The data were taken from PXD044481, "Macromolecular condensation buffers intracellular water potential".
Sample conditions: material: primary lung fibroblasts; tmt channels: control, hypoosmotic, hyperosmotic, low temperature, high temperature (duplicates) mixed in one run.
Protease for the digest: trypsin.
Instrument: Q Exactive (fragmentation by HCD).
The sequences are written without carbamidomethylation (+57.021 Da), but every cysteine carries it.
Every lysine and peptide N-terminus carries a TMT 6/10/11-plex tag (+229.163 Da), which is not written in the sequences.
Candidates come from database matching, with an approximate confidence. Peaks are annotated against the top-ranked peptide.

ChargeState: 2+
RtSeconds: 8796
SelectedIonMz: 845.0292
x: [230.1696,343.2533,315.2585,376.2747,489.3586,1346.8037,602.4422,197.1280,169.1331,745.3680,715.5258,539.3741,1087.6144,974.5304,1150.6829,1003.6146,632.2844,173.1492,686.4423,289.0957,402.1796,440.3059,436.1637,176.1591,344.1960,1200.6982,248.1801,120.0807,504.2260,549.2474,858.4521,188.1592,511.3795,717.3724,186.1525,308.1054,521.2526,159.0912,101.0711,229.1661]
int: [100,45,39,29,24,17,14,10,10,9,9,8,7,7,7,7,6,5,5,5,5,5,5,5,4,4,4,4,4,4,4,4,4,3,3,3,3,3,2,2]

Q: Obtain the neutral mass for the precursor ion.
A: Multiplying (m/z − 1.00728) by 2 gives a neutral mass of 1688.044 Da.

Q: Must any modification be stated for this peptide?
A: No, there is none to report.

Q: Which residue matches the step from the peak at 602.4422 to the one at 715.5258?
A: The step is 113.0836; leucine or isoleucine (L/I) has residue mass 113.0841 and matches it.

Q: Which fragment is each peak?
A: y1+ +K = 376.27, y2+ +L = 489.36, y3+ +I = 602.44, y4+ +L = 715.53, y6+ +CQ = 1003.61, y7+ +F = 1150.68, y9+ +PV = 1346.80, b1+ +L = 343.25, b2+ +P = 440.31, b3+ +V = 539.37, b4+ +F = 686.44, b6+ +CQ = 974.53, b7+ +L = 1087.61, b8+ +I = 1200.70, a1+ = 315.26, a3+ = 511.38, internal PV-CO = 169.13, internal PV = 197.13, internal CQ = 289.10, internal FC = 308.11, internal PVF = 344.20, internal CQL = 402.18, internal FCQ = 436.16, internal PVFC = 504.23, internal FCQL = 549.25, internal PVFCQ = 632.28, internal PVFCQL = 745.37, imm(Q) = 101.07, imm(F) = 120.08, tag ion = 230.17

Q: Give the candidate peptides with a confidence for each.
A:
#1 LPVFCQLILK | 0.99

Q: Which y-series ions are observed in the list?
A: y1, y2, y3, y4, y6, y7 and y9.

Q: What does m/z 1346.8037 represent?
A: m/z 1346.8037 represents y9+, namely the last 9 residues (PVFCQLILK), charge 1+.

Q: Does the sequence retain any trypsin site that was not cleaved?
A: No site was missed.